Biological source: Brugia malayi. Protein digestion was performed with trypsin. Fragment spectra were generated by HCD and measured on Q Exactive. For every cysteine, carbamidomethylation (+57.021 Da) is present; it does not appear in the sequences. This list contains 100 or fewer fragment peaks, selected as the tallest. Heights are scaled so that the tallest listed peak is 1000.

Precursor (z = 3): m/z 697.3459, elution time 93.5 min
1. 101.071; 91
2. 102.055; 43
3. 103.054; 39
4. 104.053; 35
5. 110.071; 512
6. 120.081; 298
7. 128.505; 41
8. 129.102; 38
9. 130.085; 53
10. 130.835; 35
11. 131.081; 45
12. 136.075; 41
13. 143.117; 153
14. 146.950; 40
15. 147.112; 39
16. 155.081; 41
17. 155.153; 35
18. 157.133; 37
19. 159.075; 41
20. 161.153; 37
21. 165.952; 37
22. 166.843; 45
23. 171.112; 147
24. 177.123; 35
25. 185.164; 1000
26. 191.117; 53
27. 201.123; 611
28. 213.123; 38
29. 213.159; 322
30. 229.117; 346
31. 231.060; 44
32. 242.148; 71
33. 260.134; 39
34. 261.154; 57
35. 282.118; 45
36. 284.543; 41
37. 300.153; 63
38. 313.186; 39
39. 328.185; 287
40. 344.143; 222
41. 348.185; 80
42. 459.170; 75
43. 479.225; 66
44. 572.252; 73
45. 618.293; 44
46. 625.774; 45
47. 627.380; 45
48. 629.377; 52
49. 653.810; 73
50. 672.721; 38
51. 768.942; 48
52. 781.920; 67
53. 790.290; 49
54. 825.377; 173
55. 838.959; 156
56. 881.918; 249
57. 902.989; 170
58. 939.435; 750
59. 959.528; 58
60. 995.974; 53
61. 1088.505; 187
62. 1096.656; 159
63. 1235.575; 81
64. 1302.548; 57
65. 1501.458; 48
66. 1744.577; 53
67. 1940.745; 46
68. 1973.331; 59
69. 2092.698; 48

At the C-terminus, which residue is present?
Lysine [K].

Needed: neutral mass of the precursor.
By the relation M = (m/z − 1.00728) × 3, M is 2089.016 Da.

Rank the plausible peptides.
VLDLDDLAFSQGSHLMSNK (99%)

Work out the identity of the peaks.
Imm-Q at 101.071; Imm-M at 104.053; Imm-H at 110.071; Imm-F at 120.081; y1-H2O at 129.102; y1-NH3 at 130.085; y2^2 at 131.081; y1 at 147.112; a2 at 185.164; internal-LD-CO at 201.123; b2 at 213.159; internal-LD at 229.117; internal-DD at 231.060; y2 at 261.154; internal-GSH at 282.118; internal-DLA at 300.153; b3 at 328.185; internal-DLD at 344.143; y3 at 348.185; internal-DLDD at 459.170; y4 at 479.225; y11^2 at 618.293; y12^2 at 653.810; y15^2 at 825.377; y16^2 at 881.918; y17^2 at 939.435; y18^2 at 995.974; y10 at 1088.505; y11 at 1235.575